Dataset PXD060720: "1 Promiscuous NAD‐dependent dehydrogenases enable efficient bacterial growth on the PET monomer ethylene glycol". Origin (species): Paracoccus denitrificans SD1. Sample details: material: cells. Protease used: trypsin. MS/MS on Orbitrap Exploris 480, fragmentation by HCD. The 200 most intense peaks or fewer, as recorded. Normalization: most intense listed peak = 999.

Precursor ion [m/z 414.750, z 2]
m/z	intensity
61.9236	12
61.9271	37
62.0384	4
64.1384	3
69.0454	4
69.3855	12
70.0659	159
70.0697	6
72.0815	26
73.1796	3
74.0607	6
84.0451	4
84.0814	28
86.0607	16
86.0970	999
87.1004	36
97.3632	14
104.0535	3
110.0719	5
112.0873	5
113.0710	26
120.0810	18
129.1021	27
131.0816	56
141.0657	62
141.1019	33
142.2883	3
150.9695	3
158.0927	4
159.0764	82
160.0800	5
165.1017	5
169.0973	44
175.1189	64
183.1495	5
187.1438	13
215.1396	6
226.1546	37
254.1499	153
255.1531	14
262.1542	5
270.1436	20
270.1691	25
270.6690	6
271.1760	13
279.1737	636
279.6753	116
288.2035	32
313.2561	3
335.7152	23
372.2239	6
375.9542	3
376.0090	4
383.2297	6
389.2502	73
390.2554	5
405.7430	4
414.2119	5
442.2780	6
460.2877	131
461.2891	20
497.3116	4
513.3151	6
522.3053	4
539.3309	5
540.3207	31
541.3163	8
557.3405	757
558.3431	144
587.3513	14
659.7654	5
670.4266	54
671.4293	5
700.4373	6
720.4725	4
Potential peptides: {"GTLPATLR": 0.99}
PTMs: none | Elemental formula: C36H65N11O11 | Matched intensity: 90% | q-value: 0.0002 | Species: Paracoccus denitrificans | Neutral mass: 827.485 Da | Residues the ladder does not order: G1-T2
Labelled peaks:
immonium P 70.07
immonium T 74.06
immonium L/I 86.10
immonium L/I isotope 87.10
immonium R-NH3 112.09
a2 131.08
b2-H2O 141.07
internal PA-CO 141.10
y1-NH3 158.09
b2 159.08
b2 isotope 160.08
internal PA 169.10
y1 175.12
internal TL-CO 187.14
internal TL 215.14
b3-H2O 254.15
b3-H2O isotope 255.15
internal PAT 270.14
y5-H2O++ 270.17
y5-H2O++ isotope 270.67
y2-NH3 271.18
y5++ 279.17
y5++ isotope 279.68
y2 288.20
y6++ 335.72
y3-NH3 372.22
internal TLPA 383.23
y3 389.25
y3 isotope 390.26
precursor-H2O++ 405.74
y4-H2O 442.28
y4 460.29
y4 isotope 461.29
y5-H2O 539.33
y5 557.34
y5 isotope 558.34
y6 670.43
y6 isotope 671.43